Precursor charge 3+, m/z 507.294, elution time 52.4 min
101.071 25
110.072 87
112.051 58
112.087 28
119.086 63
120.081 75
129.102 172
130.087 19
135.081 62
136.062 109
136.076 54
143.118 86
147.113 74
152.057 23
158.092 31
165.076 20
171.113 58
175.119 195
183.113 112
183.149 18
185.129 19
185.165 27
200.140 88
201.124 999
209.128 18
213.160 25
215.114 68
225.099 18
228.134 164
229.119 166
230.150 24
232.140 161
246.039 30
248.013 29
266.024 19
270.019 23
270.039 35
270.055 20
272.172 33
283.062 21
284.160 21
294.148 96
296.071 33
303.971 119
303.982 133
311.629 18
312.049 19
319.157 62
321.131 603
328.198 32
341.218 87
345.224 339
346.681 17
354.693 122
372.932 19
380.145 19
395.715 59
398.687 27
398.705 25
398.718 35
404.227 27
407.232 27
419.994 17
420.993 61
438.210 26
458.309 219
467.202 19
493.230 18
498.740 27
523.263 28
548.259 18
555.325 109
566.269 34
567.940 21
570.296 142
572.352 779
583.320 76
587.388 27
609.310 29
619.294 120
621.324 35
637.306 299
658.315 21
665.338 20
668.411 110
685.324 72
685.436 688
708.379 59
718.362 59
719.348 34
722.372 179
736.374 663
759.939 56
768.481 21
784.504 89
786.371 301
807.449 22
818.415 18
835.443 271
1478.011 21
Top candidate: AVQHSNVVINLIGR
ID confidence: 99%
Chemical formula: C66H114N22O19
Calculated monoisotopic mass: 1518.8631 Da
Precursor neutral mass: 1518.860 Da
Residues whose order the peaks leave open: A1-V2, Q3-S5
Peak identities:
  175.119 y1
  232.140 y2
  345.224 y3
  458.309 y4
  572.352 y5
  685.436 y6
  784.504 y7
  171.113 b2
  523.263 b5
  637.306 b6
  319.157 b6^2+
  736.374 b7
  835.443 b8
  158.092 y1-NH3
  215.114 y2-NH3
  328.198 y3-NH3
  555.325 y5-NH3
  668.411 y6-NH3
  619.294 b6-H2O
  718.362 b7-H2O
  719.348 b7-NH3
  818.415 b8-NH3
  143.118 a2
  609.310 a6
  708.379 a7
  807.449 a8
  185.165 VI-CO internal
  200.140 VQ-CO internal
  213.160 VI internal
  225.099 HS internal
  228.134 VQ internal
  341.218 INL internal
  438.210 HSNV internal
  467.202 QHSN internal
  101.071 immonium Q
  110.072 immonium H
  112.087 immonium R-NH3

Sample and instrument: This one is from Mus musculus. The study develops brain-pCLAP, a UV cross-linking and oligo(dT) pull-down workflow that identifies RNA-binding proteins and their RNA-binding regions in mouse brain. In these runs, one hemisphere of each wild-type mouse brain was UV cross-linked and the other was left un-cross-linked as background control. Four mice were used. Sample conditions: material: brain hemisphere dissociated cells; genotype: wild type (R6/2 littermate); treatment: not cross-linked; extract: oligo(dT) pull-down of RNA-bound peptides; method: Q Exactive HF, C18 nanoLC, DDA. Cleavage enzyme: trypsin. Fragmentation | HCD.